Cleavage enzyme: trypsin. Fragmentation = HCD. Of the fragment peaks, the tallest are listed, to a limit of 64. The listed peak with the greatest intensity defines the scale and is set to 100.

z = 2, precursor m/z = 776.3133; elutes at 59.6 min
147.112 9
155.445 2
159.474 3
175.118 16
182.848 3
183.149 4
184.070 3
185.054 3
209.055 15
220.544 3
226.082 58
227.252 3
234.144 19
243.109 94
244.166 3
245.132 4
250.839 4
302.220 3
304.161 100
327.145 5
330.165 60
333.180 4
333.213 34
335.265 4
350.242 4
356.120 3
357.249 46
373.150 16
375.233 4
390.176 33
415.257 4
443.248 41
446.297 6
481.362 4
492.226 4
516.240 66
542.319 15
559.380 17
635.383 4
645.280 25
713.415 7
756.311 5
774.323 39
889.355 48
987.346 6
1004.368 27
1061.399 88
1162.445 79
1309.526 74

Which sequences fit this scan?
NQFTGN[Deamidated]DEEPDER
How sure: 99%
Could also be: none close

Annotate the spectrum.
y1 175.118 | b2-17 226.082 | b2 243.109 | y2 304.161 | b3-17 373.150 | b3 390.176 | y4 516.240 | y5 645.280 | y6-18 756.311 | y6 774.323 | y7 889.355 | y8-17 987.346 | y8 1004.368 | y9 1061.399 | y10 1162.445 | y11 1309.526

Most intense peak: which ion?
The peak at m/z 304.161 is y2: the last 2 residues (ER), charge 1+.

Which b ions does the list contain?
b2 and b3.

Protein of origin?
AAA family ATPase (AZI87_07965, A0A161PFA4, Bdellovibrio bacteriovorus), residues 563 to 575; the same sequence is also encoded elsewhere (other genes: 3).

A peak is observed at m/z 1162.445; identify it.
m/z 1162.445: y10, the last 10 residues (TGNDEEPDER), charge 1+.